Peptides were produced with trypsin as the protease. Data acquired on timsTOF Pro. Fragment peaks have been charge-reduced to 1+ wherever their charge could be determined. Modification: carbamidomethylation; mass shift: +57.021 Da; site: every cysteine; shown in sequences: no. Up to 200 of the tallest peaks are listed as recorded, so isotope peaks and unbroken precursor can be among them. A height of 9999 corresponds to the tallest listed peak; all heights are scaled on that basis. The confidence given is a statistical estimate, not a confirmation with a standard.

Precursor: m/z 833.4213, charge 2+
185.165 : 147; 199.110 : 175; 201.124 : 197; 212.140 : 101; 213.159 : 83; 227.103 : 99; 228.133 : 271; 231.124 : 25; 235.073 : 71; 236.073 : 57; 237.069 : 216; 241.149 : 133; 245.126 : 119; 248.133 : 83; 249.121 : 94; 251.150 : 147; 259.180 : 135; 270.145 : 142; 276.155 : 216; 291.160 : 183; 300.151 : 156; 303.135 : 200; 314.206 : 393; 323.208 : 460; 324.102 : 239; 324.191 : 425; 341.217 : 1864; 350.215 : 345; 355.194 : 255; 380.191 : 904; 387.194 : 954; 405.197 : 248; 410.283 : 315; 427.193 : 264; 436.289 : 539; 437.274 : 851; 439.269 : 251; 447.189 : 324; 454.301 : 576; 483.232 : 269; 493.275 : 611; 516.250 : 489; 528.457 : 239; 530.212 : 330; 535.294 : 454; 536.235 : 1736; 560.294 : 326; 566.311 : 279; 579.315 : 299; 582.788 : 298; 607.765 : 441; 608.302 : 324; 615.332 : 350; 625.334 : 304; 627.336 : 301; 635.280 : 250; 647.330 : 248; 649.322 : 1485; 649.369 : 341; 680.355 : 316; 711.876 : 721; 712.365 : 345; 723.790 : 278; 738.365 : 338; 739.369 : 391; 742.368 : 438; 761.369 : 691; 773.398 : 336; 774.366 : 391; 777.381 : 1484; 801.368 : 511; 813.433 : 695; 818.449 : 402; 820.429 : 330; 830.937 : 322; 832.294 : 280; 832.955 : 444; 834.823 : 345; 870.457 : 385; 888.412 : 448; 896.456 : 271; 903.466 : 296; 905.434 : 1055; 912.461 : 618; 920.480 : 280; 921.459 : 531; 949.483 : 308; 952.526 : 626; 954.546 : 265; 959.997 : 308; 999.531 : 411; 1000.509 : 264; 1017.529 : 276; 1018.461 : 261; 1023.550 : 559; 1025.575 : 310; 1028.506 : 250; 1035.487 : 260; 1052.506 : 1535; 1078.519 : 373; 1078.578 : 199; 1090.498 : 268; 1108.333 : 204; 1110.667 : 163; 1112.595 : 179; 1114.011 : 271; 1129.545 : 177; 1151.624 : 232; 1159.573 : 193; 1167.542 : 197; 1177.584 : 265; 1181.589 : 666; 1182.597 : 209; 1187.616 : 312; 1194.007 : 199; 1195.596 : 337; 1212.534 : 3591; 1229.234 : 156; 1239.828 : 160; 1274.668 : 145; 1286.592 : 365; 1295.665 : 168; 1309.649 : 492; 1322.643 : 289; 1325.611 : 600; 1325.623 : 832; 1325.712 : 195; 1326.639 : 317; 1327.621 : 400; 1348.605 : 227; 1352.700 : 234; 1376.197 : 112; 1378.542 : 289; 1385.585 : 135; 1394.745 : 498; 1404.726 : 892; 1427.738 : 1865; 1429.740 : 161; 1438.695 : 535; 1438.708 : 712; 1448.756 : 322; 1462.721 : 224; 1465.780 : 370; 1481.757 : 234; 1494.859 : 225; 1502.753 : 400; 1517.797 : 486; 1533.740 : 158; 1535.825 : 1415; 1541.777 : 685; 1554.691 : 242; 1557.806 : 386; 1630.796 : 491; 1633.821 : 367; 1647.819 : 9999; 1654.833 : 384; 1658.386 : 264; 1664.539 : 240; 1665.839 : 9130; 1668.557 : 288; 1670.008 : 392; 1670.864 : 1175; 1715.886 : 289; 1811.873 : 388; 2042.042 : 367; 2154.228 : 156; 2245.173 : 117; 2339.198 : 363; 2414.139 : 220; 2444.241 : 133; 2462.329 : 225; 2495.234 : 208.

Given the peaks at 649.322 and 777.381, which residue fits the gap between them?
It works out to 128.059, which fits glutamine (Q) (residue mass 128.059).

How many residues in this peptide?
13 residues long.

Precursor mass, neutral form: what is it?
Neutral mass: 1664.828 Da; formula: (m/z − 1.00728) × 2.

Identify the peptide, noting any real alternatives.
{"QVLLCFQQLMEEK": 0.99}

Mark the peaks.
- b2, 228.133
- y2, 276.155
- b3-H2O, 323.208
- b3-NH3, 324.191
- b3, 341.217
- y6-H2O^2, 380.191
- y3-H2O, 387.194
- y3, 405.197
- b4-H2O, 436.289
- b4-NH3, 437.274
- b4, 454.301
- y4, 536.235
- y5, 649.322
- y6, 777.381
- y7-NH3, 888.412
- y7, 905.434
- b8, 1017.529
- y8-NH3, 1035.487
- y8, 1052.506
- b9-H2O, 1112.595
- y9, 1212.534
- y10, 1325.623
- y11, 1438.708
- p, 1665.839

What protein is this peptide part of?
Thymidylate kinase (Dtymk, P97930), residues 159 to 171.

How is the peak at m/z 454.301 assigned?
m/z 454.301 = b4; the first 4 residues (QVLL), charge 1+.

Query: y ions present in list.
y2, y3, y4, y5, y6, y7, y8, y9, y10 and y11.

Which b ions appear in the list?
b2, b3, b4 and b8.